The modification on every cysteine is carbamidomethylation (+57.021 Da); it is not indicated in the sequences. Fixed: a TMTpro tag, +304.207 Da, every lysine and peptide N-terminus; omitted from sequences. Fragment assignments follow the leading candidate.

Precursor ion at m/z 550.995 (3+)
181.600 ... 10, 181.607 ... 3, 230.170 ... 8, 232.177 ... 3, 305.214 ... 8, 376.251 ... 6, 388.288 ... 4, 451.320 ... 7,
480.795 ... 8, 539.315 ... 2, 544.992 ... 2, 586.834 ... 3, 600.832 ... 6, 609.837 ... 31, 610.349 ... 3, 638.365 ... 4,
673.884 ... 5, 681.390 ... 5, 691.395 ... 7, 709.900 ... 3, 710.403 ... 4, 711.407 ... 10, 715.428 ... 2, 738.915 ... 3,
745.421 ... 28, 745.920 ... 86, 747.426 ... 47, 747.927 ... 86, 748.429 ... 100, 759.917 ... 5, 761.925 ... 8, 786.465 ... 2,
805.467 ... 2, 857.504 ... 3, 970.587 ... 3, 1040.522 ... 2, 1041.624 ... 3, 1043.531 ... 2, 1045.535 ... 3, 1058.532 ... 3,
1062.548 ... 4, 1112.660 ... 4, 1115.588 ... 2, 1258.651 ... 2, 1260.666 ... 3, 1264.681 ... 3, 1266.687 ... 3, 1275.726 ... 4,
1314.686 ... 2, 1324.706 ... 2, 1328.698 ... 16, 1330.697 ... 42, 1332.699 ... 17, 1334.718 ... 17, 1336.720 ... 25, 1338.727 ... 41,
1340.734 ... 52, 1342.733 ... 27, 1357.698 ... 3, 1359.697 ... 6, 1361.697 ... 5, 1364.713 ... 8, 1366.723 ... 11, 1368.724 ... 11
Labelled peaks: y1+ +K 451.320; y3+ +LE[Cation:Na] 715.428; y4+ +A 786.465; y5+ +A 857.504; y6+ +L 970.587; y7+ +A 1041.624; y8+ +A 1112.660; y9+ +Y 1275.726; y9++ 638.365; b1+ +A 376.251; b2+ +Y 539.315; b3+ +A 610.349; b4+ +A 681.390; parent-H2O+++ 544.992; tag ion 305.214
Putative peptide: AYAALAALEK with a sodium ion in place of a proton (+21.982 Da); the site is not settled
Certainty: 40%

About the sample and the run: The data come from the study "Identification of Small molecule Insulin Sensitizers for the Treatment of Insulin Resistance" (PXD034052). Origin (species): Mus musculus. Protease for the digest: trypsin. These are HCD spectra acquired on Orbitrap Eclipse.